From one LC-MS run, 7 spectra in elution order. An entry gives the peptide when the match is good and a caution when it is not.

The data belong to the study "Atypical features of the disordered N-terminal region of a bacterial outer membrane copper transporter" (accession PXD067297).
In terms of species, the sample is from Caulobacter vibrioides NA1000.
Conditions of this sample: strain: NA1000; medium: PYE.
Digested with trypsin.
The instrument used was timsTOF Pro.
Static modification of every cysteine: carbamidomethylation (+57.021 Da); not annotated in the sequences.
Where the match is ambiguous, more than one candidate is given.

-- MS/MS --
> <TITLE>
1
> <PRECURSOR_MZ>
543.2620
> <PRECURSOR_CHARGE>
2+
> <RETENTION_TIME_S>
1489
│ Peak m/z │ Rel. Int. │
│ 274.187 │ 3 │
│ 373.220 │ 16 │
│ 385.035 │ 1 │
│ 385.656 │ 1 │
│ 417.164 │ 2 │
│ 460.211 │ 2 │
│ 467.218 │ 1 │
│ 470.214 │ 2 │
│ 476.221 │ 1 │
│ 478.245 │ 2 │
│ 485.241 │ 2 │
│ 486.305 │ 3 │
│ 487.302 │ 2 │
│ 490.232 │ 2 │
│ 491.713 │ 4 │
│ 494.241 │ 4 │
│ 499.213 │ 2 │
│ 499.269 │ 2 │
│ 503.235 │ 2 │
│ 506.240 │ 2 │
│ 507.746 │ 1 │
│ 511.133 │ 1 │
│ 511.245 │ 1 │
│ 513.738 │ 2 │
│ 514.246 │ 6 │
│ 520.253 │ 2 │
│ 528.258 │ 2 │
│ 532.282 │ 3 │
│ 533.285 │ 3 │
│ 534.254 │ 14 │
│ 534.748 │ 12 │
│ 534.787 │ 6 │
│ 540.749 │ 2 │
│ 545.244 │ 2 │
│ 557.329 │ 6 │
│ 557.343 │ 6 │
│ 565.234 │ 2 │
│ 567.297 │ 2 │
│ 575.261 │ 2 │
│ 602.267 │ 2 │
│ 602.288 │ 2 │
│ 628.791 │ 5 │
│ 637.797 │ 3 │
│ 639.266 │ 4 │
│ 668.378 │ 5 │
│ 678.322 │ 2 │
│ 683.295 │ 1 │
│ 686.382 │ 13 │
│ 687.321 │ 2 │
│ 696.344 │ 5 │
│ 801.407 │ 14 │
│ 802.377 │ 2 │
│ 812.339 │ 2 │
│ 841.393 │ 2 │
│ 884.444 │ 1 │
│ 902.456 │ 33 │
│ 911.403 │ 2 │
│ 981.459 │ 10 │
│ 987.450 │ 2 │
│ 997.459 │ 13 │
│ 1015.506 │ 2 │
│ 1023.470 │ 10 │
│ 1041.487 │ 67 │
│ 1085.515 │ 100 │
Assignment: unknown
Part of the spectrum fits: ALTDEAIPTR (2+, m/z 543.79): y3 373.220, y4 486.305, y5 557.343, y6 686.382, y7 801.407, y8 902.456

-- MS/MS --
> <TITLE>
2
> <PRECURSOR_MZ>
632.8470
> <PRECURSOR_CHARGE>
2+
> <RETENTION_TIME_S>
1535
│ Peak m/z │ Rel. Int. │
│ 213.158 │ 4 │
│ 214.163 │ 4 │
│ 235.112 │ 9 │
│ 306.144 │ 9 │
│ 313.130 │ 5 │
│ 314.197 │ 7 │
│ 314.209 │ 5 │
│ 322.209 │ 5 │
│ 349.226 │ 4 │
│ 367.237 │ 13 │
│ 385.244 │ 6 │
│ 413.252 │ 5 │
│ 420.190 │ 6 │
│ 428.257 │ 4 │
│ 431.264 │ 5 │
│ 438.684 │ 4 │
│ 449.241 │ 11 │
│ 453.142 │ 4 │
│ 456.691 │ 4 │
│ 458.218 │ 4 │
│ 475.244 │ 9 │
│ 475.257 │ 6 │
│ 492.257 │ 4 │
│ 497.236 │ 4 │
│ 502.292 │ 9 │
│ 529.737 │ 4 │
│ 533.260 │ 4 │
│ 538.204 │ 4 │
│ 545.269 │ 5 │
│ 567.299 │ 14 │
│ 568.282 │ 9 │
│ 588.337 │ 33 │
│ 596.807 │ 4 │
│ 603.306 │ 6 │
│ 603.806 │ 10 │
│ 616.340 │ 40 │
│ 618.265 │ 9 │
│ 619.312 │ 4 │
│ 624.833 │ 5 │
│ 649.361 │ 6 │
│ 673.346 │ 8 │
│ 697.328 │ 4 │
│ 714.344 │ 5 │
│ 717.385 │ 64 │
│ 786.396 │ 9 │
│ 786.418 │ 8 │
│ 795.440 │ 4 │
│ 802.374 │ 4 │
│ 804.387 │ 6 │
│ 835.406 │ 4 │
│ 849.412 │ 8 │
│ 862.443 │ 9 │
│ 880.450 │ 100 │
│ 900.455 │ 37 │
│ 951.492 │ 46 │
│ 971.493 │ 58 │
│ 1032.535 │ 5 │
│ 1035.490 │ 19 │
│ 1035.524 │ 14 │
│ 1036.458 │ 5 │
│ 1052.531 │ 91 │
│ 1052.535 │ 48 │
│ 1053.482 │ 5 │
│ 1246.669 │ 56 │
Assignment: no reliable match

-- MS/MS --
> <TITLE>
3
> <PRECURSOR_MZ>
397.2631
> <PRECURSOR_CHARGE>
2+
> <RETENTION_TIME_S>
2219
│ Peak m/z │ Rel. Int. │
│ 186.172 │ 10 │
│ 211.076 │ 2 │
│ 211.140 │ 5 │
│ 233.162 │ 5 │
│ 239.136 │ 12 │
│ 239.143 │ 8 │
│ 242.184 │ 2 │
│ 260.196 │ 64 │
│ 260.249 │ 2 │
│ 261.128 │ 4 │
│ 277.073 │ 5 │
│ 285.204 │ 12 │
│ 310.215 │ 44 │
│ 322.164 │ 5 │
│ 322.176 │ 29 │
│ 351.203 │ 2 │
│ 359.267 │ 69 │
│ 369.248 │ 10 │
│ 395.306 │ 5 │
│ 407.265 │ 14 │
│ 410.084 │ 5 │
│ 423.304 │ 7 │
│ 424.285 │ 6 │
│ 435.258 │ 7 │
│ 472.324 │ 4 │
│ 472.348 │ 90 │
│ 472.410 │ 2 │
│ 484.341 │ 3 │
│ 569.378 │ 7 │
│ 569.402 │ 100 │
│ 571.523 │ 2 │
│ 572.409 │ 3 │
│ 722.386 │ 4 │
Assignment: no reliable match

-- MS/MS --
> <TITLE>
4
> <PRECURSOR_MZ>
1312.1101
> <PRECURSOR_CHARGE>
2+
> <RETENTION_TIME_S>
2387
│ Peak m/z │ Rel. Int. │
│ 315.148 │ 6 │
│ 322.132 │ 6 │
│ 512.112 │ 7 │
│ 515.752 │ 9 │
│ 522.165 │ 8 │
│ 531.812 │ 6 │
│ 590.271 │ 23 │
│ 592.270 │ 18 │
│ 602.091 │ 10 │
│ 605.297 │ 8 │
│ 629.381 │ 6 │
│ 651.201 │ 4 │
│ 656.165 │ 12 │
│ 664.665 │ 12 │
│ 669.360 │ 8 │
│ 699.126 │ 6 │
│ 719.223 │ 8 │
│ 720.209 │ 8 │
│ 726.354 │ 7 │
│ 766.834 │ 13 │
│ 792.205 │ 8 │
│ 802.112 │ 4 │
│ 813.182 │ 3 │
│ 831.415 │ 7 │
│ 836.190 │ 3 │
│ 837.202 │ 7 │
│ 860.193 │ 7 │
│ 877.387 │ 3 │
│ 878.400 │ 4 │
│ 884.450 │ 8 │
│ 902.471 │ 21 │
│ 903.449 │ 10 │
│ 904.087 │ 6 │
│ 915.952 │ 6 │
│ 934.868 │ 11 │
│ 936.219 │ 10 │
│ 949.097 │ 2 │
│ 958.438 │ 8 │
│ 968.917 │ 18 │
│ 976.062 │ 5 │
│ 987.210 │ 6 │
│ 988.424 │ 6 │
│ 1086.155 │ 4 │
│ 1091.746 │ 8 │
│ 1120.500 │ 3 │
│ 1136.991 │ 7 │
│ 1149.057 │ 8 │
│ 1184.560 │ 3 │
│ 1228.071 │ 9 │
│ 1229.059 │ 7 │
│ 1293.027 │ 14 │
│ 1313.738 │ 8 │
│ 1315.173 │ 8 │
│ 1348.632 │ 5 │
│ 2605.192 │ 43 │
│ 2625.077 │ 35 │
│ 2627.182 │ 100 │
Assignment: no reliable match

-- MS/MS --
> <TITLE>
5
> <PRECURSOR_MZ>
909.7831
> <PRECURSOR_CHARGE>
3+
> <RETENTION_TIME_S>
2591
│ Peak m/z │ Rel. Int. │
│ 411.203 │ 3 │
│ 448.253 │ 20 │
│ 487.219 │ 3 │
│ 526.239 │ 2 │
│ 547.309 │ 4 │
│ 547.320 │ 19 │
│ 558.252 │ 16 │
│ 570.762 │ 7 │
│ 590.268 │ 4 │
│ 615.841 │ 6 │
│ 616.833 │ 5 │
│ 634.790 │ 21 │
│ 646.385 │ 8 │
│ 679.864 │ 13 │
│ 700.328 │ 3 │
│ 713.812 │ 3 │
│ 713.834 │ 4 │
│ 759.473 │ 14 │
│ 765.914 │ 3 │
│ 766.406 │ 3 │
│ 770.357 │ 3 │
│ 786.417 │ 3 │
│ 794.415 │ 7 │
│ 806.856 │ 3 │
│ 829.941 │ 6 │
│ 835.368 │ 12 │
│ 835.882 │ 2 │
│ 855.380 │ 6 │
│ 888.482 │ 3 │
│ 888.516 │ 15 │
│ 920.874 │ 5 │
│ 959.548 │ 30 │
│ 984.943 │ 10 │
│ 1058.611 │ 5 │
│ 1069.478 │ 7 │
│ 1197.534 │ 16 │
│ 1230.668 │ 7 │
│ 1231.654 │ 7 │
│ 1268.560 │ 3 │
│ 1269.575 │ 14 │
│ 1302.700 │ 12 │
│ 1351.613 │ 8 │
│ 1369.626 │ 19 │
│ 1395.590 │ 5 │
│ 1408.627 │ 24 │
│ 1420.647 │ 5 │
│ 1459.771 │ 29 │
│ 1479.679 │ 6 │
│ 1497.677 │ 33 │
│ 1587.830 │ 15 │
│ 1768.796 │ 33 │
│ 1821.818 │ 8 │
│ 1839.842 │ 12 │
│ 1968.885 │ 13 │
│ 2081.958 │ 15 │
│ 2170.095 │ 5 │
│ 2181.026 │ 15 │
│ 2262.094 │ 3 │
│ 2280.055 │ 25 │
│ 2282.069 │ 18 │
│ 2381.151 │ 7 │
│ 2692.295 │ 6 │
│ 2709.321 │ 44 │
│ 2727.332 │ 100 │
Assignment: unidentified

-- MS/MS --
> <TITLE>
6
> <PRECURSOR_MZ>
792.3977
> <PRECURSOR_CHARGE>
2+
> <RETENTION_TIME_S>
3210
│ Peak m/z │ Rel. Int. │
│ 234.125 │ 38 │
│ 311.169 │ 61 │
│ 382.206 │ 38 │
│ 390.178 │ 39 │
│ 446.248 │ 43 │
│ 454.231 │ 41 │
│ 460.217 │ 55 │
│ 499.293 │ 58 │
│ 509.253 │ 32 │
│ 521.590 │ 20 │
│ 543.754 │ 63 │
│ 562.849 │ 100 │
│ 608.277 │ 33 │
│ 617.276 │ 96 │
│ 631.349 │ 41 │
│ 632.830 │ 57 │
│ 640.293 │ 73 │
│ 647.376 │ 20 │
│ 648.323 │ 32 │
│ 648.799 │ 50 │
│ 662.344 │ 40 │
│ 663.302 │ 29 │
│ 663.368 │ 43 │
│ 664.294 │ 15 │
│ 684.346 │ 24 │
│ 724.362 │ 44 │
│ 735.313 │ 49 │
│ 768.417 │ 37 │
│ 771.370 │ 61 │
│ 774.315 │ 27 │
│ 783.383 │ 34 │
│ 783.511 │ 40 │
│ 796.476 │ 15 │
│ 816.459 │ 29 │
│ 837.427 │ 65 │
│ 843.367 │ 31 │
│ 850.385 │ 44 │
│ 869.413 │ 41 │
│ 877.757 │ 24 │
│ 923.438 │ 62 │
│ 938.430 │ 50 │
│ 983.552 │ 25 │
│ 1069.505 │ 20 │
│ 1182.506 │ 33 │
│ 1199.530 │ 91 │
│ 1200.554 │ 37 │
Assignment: unidentified

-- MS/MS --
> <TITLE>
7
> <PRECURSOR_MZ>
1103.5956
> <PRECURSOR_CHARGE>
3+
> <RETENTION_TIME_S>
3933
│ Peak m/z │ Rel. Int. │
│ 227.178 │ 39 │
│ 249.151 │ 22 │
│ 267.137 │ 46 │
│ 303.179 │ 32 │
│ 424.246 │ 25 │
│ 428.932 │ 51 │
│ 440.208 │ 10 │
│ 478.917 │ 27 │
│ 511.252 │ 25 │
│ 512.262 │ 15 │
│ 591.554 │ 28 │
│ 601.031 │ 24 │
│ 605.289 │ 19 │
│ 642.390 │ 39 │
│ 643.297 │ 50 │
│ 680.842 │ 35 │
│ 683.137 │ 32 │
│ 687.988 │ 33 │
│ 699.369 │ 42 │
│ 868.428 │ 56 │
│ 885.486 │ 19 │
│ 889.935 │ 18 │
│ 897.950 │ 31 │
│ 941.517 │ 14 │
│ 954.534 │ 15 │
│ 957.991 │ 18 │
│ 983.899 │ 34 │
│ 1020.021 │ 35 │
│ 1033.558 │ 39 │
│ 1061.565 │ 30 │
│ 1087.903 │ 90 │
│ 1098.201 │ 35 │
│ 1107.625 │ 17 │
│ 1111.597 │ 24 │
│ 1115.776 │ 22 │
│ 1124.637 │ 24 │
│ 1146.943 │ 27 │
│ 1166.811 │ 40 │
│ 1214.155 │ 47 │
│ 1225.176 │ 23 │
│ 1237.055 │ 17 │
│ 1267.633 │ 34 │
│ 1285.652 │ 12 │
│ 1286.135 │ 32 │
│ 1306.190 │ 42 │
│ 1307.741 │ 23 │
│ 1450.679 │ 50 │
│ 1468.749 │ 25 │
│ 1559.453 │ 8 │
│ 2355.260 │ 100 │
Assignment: no reliable match